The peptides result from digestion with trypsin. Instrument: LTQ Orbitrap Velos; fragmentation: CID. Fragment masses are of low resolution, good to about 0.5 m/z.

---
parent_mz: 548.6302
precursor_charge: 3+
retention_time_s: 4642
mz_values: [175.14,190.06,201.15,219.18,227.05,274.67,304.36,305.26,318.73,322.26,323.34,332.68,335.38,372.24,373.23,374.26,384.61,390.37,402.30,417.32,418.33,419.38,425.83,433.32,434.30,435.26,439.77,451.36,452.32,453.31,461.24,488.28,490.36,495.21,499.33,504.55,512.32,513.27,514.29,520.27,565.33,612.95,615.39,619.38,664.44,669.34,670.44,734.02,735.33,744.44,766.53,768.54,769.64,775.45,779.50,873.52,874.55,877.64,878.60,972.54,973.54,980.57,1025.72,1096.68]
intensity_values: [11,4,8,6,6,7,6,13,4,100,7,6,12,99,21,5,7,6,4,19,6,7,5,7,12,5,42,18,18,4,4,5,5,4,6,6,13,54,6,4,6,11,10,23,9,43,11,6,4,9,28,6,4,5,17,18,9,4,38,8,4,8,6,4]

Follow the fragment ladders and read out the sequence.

The precursor ion at m/z 548.6302 carries charge 3+, so its neutral mass is 1642.869 Da.

y series, read from the C-terminus, starting from water plus a proton (19.018):
y1 175.14: +156.12 = R
y2 322.26: +147.12 = F
y3 451.36: +129.10 = E
y5 619.38: +168.02 = a gap consistent with A + P
y6 766.53: +147.15 = F
y8 980.57: +214.04 = a gap consistent with D + V, or L/I + T
Last y ion to whole peptide (MH+): 663.31 = a stretch that the mass alone does not identify

Take a proton (1.007) as the start and read the b series from the N-terminus:
b2 565.33: +564.32 = a gap consistent with E + M, or F + L/I, or L/I + M(+15.99), or P + Y, after taking off the terminal +304.21
b3 664.44: +99.11 = V
b4 779.50: +115.06 = D
b5 878.60: +99.10 = V
b6 1025.72: +147.12 = F
b7 1096.68: +70.96 = A

b 1096.68 plus y 451.36 differs from the neutral mass plus two protons by 96.84 = P

Partial sequence: <gap 564.32>VDVFAPEFR.

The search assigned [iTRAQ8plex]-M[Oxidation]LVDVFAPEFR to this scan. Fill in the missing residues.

[iTRAQ8plex]-M[Oxidation]L accounts for the 564.32 gap (calc. 564.325).
The peptide's calculated mass is 1642.870 Da.

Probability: 0.99
Peak labels:
| m/z | ion |
|---|---|
| 175.14 | y1 |
| 274.67 | y4(2+) |
| 305.26 | y2-NH3 |
| 322.26 | y2 |
| 434.30 | y3-NH3 |
| 439.77 | b5(2+) |
| 451.36 | y3 |
| 513.27 | b6(2+) |
| 565.33 | b2 |
| 619.38 | y5 |
| 664.44 | b3 |
| 766.53 | y6 |
| 779.50 | b4 |
| 878.60 | b5 |
| 980.57 | y8 |
| 1025.72 | b6 |
| 1096.68 | b7 |